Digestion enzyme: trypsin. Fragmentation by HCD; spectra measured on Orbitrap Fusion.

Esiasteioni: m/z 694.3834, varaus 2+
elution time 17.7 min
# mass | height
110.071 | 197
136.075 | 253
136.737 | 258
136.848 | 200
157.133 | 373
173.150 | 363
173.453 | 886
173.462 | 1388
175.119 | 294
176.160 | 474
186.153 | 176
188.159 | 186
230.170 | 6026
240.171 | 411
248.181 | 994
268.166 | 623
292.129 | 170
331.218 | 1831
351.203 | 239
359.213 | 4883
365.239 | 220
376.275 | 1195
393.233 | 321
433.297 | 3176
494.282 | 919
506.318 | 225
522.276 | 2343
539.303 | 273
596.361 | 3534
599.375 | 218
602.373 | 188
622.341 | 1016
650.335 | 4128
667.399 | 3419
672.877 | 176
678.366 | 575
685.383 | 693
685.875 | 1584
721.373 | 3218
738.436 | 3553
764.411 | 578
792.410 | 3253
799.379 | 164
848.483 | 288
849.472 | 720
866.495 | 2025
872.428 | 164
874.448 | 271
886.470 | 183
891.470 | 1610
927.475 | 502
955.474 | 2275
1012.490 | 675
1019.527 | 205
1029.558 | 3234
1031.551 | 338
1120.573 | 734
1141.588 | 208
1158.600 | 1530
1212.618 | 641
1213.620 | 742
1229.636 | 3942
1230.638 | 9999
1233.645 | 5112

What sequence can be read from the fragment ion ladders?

The uncharged mass of the precursor at m/z 694.3834 (2+) is 1386.752 Da.

y series read C-terminus first; origin at water plus a proton (19.018):
y1 376.275: +357.257 = K(+229.16)
y2 433.297: +57.022 = G
y3 596.361: +163.064 = Y
y4 667.399: +71.038 = A
y5 738.436: +71.037 = A
y6 866.495: +128.059 = Q
y7 1029.558: +163.063 = Y
Spacing between the final y ion and MH+: 358.20 = E with the terminal +229.16

b ladder from the N-terminus, baseline proton = 1.007:
b1 359.213: +358.206 = E with the terminal +229.16
b2 522.276: +163.063 = Y
b3 650.335: +128.059 = Q
b4 721.373: +71.038 = A
b5 792.410: +71.037 = A
b6 955.474: +163.064 = Y
b7 1012.490: +57.016 = G
Gap from the last b ion to MH+ - H2O: 357.26 = K(+229.16)

The peptide assignment is [+229.1629]-EYQAAYGK[+229.1629], for which the calculated mass is 1386.755 Da.

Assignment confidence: 99%
Matched peaks: y1 at 376.275; y2 at 433.297; y3 at 596.361; y4 at 667.399; y5 at 738.436; y6 at 866.495; y7 at 1029.558; b1 at 359.213; b2 at 522.276; b3 at 650.335; b4 at 721.373; b5 at 792.410; b6 at 955.474; b7 at 1012.490; y6-NH3 at 849.472; a1 at 331.218; a2 at 494.282; a3 at 622.341; a5 at 764.411; a6 at 927.475; precursor-H2O++ at 685.383; precursor-NH3++ at 685.875; int YQ at 292.129; Y immonium at 136.075; whole tag at 230.170